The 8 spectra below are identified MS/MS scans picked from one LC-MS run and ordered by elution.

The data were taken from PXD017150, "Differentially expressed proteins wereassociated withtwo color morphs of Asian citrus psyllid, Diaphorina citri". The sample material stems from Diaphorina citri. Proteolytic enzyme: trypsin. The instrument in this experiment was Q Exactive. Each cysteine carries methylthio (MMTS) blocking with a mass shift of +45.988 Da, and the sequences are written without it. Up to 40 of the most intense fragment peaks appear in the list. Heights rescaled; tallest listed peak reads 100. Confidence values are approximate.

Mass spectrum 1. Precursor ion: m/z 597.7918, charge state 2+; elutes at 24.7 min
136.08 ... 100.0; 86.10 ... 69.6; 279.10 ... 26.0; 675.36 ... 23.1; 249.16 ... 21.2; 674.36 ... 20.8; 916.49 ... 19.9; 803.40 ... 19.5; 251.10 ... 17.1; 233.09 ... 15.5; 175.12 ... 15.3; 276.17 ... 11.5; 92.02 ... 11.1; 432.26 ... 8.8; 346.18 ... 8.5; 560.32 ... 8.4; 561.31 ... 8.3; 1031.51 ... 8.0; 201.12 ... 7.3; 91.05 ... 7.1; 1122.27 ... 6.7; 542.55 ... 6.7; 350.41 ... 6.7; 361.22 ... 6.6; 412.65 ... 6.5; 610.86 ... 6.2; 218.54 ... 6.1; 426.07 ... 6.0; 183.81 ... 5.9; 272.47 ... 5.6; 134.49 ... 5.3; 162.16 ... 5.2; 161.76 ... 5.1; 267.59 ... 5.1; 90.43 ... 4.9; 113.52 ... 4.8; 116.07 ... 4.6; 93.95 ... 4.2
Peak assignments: 175.12 [y1], 361.22 [y3], 432.26 [y4], 560.32 [y5], 674.36 [y6], 803.40 [y7], 916.49 [y8], 1031.51 [y9], 279.10 [b2], 251.10 [a2], 86.10 [imm L/I], 136.08 [imm Y]
Best match: YDLENQASVR, very high, 99%
Modified residues: none
Share of listed intensity explained: 60%
Backbone bonds with an ion: 8 of 9
Precursor neutral mass: 1193.569 Da
Order not fixed by the main ion series: S8-V9

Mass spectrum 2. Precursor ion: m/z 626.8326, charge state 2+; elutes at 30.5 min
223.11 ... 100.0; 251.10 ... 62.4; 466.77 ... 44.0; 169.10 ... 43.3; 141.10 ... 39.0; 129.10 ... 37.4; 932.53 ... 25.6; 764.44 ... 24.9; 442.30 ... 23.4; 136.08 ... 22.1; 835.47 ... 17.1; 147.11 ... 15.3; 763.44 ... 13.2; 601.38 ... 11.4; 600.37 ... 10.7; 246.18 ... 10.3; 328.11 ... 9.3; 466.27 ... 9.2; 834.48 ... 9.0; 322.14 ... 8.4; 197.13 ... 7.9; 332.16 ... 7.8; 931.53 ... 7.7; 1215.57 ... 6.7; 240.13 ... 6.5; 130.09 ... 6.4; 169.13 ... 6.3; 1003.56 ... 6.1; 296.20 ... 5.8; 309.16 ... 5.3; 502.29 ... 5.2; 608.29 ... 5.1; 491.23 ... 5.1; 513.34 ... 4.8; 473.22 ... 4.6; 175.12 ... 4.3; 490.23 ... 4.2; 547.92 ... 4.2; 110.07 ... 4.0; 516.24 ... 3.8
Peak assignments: 147.11 [y1], 246.18 [y2], 442.30 [y4], 513.34 [y5], 600.37 [y6], 763.44 [y7], 834.48 [y8], 931.53 [y9], 466.27 [y9++], 251.10 [b2], 322.14 [b3], 490.23 [b5], 129.10 [y1-H2O], 130.09 [y1-NH3], 223.11 [a2], 141.10 [internal AP-CO], 169.10 [internal AP], 169.13 [internal PV-CO], 197.13 [internal PV], 240.13 [internal APA], 296.20 [internal PVV], 332.16 [internal YAP], 136.08 [imm Y]
Best match: SYAPAYSAPVVK, very high, 99%
Modified residues: none
Share of listed intensity explained: 71%
Backbone bonds with an ion: 9 of 11
Precursor neutral mass: 1251.651 Da
Order not fixed by the main ion series: S1-Y2, P9-V10

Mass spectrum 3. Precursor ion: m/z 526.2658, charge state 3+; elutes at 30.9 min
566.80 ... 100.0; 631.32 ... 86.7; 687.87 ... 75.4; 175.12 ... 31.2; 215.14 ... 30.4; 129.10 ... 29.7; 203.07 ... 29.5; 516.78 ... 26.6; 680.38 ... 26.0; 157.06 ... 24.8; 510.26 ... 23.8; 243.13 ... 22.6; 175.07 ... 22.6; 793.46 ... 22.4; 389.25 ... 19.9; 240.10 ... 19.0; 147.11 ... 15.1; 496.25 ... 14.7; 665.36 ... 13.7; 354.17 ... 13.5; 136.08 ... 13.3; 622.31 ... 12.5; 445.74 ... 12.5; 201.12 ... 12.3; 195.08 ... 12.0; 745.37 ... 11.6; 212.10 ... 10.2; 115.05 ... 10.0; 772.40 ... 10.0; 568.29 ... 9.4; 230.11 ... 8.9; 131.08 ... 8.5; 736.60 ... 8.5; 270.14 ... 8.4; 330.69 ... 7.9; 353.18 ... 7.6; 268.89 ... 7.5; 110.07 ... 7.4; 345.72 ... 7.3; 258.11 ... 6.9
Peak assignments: 175.12 [y1], 389.25 [y3], 330.69 [y5++], 445.74 [y7++], 510.26 [y8++], 566.80 [y9++], 631.32 [y10++], 687.87 [y11++], 745.37 [y12++], 203.07 [b2], 772.40 [y6-NH3], 622.31 [y10-H2O++], 175.07 [a2], 215.14 [internal TL], 243.13 [internal LE]
Best match: SDLEIETERDTLR, very high, 99%
Modified residues: none
Share of listed intensity explained: 59%
Backbone bonds with an ion: 9 of 12
Precursor neutral mass: 1575.776 Da
Order not fixed by the main ion series: T7-E8, R9-D10, T11-L12

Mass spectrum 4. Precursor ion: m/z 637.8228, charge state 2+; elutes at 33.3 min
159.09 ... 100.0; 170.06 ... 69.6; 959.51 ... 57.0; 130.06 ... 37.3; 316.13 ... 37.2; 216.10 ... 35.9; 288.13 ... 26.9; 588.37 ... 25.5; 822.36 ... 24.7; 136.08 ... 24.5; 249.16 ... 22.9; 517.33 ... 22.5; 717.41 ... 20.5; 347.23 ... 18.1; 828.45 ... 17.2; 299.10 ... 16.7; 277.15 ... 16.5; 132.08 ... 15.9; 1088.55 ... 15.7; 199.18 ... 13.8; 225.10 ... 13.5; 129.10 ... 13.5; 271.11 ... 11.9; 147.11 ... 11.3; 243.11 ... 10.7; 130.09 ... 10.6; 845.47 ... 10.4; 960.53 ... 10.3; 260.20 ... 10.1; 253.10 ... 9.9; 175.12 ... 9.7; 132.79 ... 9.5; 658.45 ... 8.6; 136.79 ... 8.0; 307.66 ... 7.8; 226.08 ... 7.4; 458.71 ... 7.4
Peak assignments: 147.11 [y1], 260.20 [y2], 347.23 [y3], 517.33 [y5], 588.37 [y6], 717.41 [y7], 845.47 [y8], 959.51 [y9], 1088.55 [y10], 316.13 [b2], 129.10 [y1-H2O], 130.09 [y1-NH3], 828.45 [y8-NH3], 288.13 [a2], 243.11 [internal NQ], 159.09 [imm W]
Best match: WENQEAGLSIK, very high, 99%
Modified residues: none
Share of listed intensity explained: 52%
Backbone bonds with an ion: 9 of 10
Precursor neutral mass: 1273.631 Da
Order not fixed by the main ion series: G7-L8

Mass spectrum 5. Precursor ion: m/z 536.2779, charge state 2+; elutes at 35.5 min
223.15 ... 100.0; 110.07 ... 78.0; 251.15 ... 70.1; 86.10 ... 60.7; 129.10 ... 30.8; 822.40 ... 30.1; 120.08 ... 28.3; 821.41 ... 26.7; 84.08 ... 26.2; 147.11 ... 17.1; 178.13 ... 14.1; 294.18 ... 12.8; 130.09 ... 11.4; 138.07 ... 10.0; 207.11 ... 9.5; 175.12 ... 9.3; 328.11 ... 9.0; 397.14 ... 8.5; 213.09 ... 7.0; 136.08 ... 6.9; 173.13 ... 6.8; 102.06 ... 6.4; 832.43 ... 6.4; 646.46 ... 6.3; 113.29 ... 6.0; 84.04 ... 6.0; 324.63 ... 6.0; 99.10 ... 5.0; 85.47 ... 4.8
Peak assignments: 147.11 [y1], 294.18 [y2], 821.41 [y7], 251.15 [b2], 129.10 [y1-H2O], 130.09 [y1-NH3], 223.15 [a2], 213.09 [internal PD], 328.11 [internal PDD], 84.08 [imm K-NH3], 86.10 [imm L/I], 110.07 [imm H], 120.08 [imm F]
Best match: HLPDDSLFK, high, 90%
Modified residues: none
Share of listed intensity explained: 77%
Backbone bonds with an ion: 3 of 8
Precursor neutral mass: 1070.541 Da
Order not fixed by the main ion series: H1-L2, P3-L7

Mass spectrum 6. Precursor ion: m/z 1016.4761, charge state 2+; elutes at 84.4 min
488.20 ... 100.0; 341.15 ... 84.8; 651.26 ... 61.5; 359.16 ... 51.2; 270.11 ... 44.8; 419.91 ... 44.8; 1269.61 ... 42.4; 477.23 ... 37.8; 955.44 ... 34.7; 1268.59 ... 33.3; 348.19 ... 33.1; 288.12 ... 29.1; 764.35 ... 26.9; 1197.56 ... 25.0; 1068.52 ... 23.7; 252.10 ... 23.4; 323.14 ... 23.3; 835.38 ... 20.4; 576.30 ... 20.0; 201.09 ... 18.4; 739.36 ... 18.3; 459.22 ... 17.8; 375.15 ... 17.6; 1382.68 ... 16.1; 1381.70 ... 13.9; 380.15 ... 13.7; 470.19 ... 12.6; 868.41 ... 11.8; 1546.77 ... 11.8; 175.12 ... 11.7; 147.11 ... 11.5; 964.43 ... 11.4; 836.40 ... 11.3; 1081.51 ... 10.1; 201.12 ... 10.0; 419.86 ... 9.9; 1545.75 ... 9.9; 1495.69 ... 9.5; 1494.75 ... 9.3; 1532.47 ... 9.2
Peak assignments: 147.11 [y1], 348.19 [y3], 477.23 [y4], 576.30 [y5], 739.36 [y6], 868.41 [y7], 955.44 [y8], 1068.52 [y9], 1197.56 [y10], 1268.59 [y11], 1381.70 [y12], 201.09 [b2], 288.12 [b3], 359.16 [b4], 488.20 [b5], 651.26 [b6], 764.35 [b7], 835.38 [b8], 964.43 [b9], 459.22 [y4-H2O], 270.11 [b3-H2O], 341.15 [b4-H2O], 470.19 [b5-H2O], 201.12 [internal IS], 375.15 [internal SSAE], 380.15 [internal SEY]
Best match: [+42.0106]-ASSAEYLAEISEYVESNK, very high, 99%
Modified residues: acetylation on the N-terminus
Share of listed intensity explained: 76%
Backbone bonds with an ion: 15 of 17
Precursor neutral mass: 2030.938 Da
Order not fixed by the main ion series: A1-S2, S16-N17

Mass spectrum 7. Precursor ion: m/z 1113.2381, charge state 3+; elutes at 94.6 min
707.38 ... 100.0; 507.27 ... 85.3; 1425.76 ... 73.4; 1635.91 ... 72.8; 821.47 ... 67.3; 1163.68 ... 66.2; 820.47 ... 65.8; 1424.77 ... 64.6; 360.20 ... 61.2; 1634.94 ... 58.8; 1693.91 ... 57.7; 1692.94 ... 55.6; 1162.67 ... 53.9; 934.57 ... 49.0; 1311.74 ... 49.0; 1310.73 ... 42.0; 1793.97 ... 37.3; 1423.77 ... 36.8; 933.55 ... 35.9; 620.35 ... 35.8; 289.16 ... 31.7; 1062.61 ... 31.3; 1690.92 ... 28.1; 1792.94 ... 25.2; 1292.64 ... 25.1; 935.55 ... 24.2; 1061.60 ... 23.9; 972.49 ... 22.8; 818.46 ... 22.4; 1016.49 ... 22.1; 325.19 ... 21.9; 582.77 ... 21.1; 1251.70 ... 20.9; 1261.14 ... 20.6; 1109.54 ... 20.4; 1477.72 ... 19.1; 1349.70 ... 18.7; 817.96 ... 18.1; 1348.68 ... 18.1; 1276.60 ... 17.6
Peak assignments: 289.16 [y2], 360.20 [y3], 507.27 [y4], 620.35 [y5], 707.38 [y6], 820.47 [y7], 933.55 [y8], 1061.60 [y9], 1162.67 [y10], 1423.77 [y12], 1690.92 [y15], 325.19 [internal PIN], 821.47 [y7 M+1], 1062.61 [y9 M+1], 1163.68 [y10 M+1]
Best match: LVTDKEVDDM[+15.9949]LAEATGPINFTQLLSLFANR, high, 90%
Modified residues: oxidation on M10
Share of listed intensity explained: 46%
Backbone bonds with an ion: 11 of 29
Precursor neutral mass: 3336.692 Da
Order not fixed by the main ion series: L1-T15, G16-I18, N19-F20, N29-R30

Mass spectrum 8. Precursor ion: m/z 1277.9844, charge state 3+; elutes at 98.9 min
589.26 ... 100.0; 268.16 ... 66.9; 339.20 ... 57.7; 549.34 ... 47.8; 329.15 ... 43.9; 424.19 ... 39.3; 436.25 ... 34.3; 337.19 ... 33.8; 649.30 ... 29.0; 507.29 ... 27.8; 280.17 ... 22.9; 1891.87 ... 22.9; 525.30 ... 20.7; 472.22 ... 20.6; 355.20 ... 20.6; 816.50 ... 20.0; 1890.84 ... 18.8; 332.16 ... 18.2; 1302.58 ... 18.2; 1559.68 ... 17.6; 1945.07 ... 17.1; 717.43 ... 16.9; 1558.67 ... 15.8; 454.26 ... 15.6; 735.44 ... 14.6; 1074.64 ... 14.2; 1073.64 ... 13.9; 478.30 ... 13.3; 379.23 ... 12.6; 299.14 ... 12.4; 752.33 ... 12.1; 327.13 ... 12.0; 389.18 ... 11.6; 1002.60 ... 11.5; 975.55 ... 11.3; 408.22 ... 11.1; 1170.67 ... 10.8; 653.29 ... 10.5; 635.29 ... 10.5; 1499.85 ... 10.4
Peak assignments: 329.15 [y2], 589.26 [y4], 752.33 [y5], 1558.67 [y13], 355.20 [b4], 454.26 [b5], 525.30 [b6], 735.44 [b8], 1002.60 [b11], 1073.64 [b12], 337.19 [b4-H2O], 436.25 [b5-H2O], 507.29 [b6-H2O], 717.43 [b8-H2O], 268.16 [internal VPA], 299.14 [internal YY-CO], 327.13 [internal YY], 332.16 [internal PYA], 339.20 [internal PAVA], 379.23 [internal APLP], 389.18 [internal PYAG], 424.19 [internal YPY], 478.30 [internal PLPAV], 549.34 [internal PAVAPL], 649.30 [internal PYAGPY], 653.29 [internal PYAGTY], 1074.64 [b12 M+1], 1559.68 [y13 M+1]
Best match: SVPAVAPLPAVAPVATGPVTFPYAGPYPYAGTYPYYF, high, 90%
Modified residues: none
Share of listed intensity explained: 79%
Backbone bonds with an ion: 10 of 36
Precursor neutral mass: 3830.931 Da
Order not fixed by the main ion series: S1-A4, P7-L8, P9-V11, P13-A24, G25-T32, P34-Y35, Y36-F37